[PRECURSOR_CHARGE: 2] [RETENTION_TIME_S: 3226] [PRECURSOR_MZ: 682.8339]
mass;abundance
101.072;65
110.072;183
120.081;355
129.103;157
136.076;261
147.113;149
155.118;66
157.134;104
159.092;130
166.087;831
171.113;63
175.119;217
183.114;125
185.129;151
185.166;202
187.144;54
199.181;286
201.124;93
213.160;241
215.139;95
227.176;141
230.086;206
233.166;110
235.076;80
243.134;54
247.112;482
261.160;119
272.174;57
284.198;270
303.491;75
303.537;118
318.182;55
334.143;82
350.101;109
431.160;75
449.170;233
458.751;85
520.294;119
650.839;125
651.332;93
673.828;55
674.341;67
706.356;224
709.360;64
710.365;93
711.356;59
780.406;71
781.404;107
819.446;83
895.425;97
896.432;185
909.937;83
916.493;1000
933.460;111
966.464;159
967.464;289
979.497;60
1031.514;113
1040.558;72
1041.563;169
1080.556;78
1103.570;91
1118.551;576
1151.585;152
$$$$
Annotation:
  916.493 y8+
  1118.551 y10+
  247.112 b2+
  449.170 b4+
  706.356 y6+
  175.119 y1+
  183.114 b2-CH4SO+
  520.294 y4+
  1031.514 y9+
  350.101 int(M(ox)SD)
  458.751 y8++
  819.446 y7+
  334.143 b3+
  431.160 b4-H2O+
  673.828 precursor-H2O++
Peptide call: VM(ox)SDPIADMLTR [high, 99%]
Modified residues: oxidation on M2 | Chemical formula: C56H97N15O20S2 | Bond coverage: 7 of 11 | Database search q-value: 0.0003 | Observed mass: 1363.653 Da | Order not shown by the fragments: V1-M2, A7-D8, M9-T11

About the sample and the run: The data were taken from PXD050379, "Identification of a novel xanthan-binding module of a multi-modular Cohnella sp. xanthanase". Derived from Cohnella sp. Sample details: strain: 56 VKM B-36720; genome: JAZDQE000000000; material: culture supernatant (secretome); extract: in-gel tryptic digest. The digesting enzyme was trypsin. Acquisition: HCD on Q Exactive HF.